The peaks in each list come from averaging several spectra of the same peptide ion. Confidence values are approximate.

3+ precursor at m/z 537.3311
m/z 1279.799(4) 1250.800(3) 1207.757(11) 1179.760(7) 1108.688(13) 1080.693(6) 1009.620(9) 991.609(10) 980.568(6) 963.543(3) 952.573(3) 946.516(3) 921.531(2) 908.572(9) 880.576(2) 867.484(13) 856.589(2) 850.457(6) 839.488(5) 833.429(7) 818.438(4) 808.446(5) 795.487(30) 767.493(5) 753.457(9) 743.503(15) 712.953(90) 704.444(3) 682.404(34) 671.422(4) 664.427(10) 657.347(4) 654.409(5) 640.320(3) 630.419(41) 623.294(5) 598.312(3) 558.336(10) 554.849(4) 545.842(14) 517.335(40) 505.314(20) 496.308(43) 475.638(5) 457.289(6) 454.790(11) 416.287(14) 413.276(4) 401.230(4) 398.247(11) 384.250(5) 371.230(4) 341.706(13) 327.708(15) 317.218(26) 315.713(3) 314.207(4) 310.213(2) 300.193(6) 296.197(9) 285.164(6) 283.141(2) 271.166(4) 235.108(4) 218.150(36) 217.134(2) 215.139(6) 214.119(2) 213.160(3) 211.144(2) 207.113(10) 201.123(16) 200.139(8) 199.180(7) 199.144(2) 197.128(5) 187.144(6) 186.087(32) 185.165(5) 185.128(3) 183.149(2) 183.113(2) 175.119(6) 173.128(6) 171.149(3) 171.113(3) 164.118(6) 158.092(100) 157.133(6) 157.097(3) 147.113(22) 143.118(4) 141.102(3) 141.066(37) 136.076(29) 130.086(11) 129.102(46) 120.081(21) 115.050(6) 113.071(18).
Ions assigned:
| m/z | ion |
|---|---|
| 147.113 | y1 +K |
| 218.150 | y2 +A |
| 317.218 | y3 +V |
| 416.287 | y4 +V |
| 517.335 | y5 +T |
| 630.419 | y6 +I |
| 315.713 | y6(2+) |
| 743.503 | y7 +I |
| 856.589 | y8 +L |
| 664.427 | y12(2+) |
| 712.953 | y13(2+) +P |
| 475.638 | y13(3+) |
| 186.087 | b2 +NA |
| 283.141 | b3 +P |
| 657.347 | b6 +FRA |
| 867.484 | b8 +PL |
| 980.568 | b9 +I |
| 129.102 | y1-18 |
| 130.086 | y1-17 |
| 200.139 | y2-18 |
| 201.123 | y2-17 |
| 300.193 | y3-17 |
| 704.444 | y13-17(2+) |
| 640.320 | b6-17 |
| 850.457 | b8-17 |
| 963.543 | b9-17 |
| 158.092 | a2 |
| 839.488 | a8 |
| 952.573 | a9 |
| 143.118 | internal-VA-28 |
| 171.113 | internal-VA |
| 171.149 | internal-VV-28 |
| 183.149 | internal-PL-28 |
| 187.144 | internal-IT-28 |
| 197.128 | internal-IT-18 |
| 199.144 | internal-VV |
| 211.144 | internal-PL |
| 215.139 | internal-IT |
| 296.197 | internal-ITV-18 |
| 314.207 | internal-ITV |
| 371.230 | internal-TVVA |
| 401.230 | internal-PFR |
| 413.276 | internal-ITVV |
| 682.404 | internal-PFRAPL |
| 120.081 | imm F |
Suggested sequence: NAPFRAPLIITVVAK
P(correct): 0.99
Calculated mass: 1608.9715 Da | Source protein: Putative NAD(P)H nitroreductase YdjA (ydjA, P0ACY1) | Protein's organism: Escherichia coli

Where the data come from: Source species: Escherichia coli. The spectra were recorded with HCD fragmentation.